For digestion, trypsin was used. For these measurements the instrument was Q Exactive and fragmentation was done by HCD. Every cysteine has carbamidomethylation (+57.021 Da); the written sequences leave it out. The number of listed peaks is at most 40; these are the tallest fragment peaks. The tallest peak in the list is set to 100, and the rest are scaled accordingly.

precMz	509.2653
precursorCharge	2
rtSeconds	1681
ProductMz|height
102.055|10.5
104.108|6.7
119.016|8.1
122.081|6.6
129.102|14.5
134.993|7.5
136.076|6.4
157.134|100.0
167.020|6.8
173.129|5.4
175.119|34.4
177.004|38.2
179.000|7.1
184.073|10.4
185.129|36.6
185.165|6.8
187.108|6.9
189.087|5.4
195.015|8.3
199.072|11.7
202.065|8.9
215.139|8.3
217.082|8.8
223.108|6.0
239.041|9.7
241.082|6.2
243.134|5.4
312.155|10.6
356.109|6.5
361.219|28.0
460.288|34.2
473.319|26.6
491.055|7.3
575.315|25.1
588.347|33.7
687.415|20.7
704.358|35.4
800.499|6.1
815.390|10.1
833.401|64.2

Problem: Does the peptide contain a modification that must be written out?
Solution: Negative.

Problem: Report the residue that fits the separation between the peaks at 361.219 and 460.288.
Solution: The observed gap, 99.069, agrees with the residue mass of valine (V), 99.068.

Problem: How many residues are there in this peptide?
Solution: Number of residues: 9.

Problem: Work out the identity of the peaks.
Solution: {"Imm-E": 102.055, "a2": 157.134, "y1": 175.119, "b2": 185.129, "internal-VS": 187.108, "internal-LE-CO": 215.139, "internal-LE": 243.134, "y3": 361.219, "y4": 460.288, "y5": 575.315, "y6": 704.358, "y7-H2O": 815.390, "y7": 833.401}

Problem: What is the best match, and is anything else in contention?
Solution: ALEEDVSVR
Estimated confidence: 0.99

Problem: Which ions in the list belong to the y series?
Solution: y1, y3, y4, y5, y6 and y7.

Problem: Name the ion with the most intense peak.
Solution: The ion at m/z 157.134 is a2, corresponding to the first 2 residues (AL), charge 1+, minus CO.

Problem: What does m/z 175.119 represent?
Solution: Assignment for m/z 175.119: y1, i.e. the last residue (R), charge 1+.